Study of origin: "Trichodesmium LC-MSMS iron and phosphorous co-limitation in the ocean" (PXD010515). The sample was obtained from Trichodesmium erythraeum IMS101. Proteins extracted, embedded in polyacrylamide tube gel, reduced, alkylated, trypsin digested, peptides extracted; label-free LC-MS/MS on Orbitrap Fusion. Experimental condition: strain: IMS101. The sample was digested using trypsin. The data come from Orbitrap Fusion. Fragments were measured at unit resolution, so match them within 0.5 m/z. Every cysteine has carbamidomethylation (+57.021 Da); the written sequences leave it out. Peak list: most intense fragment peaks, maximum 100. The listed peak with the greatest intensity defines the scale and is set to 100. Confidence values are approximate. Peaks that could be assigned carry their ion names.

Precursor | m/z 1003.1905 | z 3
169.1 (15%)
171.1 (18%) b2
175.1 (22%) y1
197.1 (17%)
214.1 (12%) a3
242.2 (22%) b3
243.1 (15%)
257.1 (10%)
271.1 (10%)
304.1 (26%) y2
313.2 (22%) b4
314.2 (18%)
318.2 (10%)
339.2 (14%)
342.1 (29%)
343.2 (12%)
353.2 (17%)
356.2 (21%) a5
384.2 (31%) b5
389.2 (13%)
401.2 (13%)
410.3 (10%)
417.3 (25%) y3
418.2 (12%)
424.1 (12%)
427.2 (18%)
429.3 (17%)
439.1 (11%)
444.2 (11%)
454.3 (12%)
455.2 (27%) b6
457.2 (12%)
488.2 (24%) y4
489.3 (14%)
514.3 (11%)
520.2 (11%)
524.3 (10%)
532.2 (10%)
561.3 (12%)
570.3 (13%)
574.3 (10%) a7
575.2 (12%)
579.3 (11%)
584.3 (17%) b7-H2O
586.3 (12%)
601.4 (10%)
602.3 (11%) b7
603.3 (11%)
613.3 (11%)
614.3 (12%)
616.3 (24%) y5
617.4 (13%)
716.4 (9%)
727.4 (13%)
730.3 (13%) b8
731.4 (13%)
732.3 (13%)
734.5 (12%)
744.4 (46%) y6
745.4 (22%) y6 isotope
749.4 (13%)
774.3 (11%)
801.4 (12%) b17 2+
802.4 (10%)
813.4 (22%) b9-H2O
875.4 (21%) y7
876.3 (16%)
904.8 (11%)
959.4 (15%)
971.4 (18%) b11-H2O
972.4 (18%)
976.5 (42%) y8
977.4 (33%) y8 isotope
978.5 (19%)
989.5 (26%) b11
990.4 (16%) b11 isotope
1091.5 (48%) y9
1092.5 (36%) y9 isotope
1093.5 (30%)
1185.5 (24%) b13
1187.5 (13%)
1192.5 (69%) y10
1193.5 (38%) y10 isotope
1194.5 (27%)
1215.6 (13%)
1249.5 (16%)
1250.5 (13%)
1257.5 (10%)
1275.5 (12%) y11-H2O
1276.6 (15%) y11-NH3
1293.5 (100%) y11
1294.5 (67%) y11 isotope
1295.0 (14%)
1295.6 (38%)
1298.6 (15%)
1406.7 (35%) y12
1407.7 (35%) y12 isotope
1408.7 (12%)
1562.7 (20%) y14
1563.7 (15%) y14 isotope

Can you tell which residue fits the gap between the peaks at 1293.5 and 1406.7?
Gap of 113.2 observed, consistent with residue mass 113.1 for leucine or isoleucine (L/I).

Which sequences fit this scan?
GIAAAAFQTGTPVIFGVLTTDTMQQALER
Reliability: 99%

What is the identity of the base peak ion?
That's y11 at m/z 1293.5, in other words the last 11 residues (TTDTMQQALER), charge 1+.

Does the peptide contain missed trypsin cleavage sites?
Missed sites: 0.